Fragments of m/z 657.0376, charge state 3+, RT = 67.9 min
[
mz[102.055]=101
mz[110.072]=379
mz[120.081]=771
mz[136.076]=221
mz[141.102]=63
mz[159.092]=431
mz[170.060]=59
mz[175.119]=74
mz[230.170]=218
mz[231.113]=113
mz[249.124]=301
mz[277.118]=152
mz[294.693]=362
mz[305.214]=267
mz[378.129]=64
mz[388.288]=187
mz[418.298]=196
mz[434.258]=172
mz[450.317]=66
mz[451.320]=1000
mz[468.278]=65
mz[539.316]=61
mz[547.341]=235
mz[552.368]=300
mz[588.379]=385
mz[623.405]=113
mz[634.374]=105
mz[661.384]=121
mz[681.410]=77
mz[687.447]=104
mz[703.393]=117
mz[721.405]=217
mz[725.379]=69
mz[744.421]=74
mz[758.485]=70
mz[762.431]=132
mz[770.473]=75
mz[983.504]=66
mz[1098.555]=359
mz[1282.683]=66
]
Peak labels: 451.320 -> y_1, 588.379 -> y_2, 294.693 -> y_2²⁺, 687.447 -> y_3, 758.485 -> y_4, 418.298 -> b_1, 547.341 -> b_2, 634.374 -> b_3, 721.405 -> b_4, 983.504 -> b_6, 703.393 -> b_4-H2O, 378.129 -> internal FDD, 102.055 -> imm E, 110.072 -> imm H, 120.081 -> imm F, 305.214 -> intact tag
Putative peptide: (tmtpro)-IESSFDDLAVHK(tmtpro) - 0.99
Mods: a TMTpro tag on the N-terminus and a TMTpro tag on K12
Molecular formula: C76[13C]14H143N17[15N]4O27
Calculated mass: 1968.0813 Da
Mass error: +4.9 ppm
Matched intensity: 55%
Bonds covered: 9 of 11
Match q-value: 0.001

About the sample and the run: The biological source of the sample is Arabidopsis thaliana. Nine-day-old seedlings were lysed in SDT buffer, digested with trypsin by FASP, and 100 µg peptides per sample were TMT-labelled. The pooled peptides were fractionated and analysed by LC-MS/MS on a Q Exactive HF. Recorded for this sample: material: seedlings; medium: MS solid medium. Protein cleavage by trypsin. Measured on Q Exactive HF (HCD).